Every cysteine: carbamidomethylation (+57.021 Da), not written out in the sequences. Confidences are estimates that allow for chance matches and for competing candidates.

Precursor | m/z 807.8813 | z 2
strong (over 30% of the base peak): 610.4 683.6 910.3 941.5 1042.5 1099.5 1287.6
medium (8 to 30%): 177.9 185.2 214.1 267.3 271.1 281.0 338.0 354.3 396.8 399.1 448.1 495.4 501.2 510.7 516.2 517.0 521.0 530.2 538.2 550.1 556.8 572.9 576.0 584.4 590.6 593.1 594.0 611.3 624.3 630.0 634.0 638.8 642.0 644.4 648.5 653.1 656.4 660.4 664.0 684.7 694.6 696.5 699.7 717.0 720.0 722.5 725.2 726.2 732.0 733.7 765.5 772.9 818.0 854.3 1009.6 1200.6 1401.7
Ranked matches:
1. VNNSTGTSEDPSLQR[Label:13C(6)15N(4)] | 0.99
Formula: C57[13C]6H105N17[15N]4O28; Calculated mass: 1613.7521 Da; Intensity explained: 36%; Protein match: BAR/IMD domain-containing adapter protein 2-like 1 (BAIAP2L1, Q9UHR4); Organism: Homo sapiens; Precursor neutral mass: 1613.748 Da; Stretches of unproven order: V1-N2, E9-D10, P11-Q14
Ion assignments:
185.2 y1
214.1 b2
516.2 b5
610.4 y5
611.3 y5 isotope
644.4 y12(2+)
656.4 b7-H2O
854.3 y7
941.5 y8
1042.5 y9
1099.5 y10
1200.6 y11
1287.6 y12
1401.7 y13

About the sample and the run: Sampled organism(s): Homo sapiens. Sample details: strain: HEK293 Flp-In T-REx; material: whole cell lysate; medium: SILAC DMEM high glucose with 10% dialyzed FBS; time: 72 h after siRNA transfection; silac mix: TRABD siRNA versus non-targeting siRNA. Digest: trypsin. MS/MS on Orbitrap Ascend, fragmentation by HCD. Fragment tolerance: 0.5 m/z.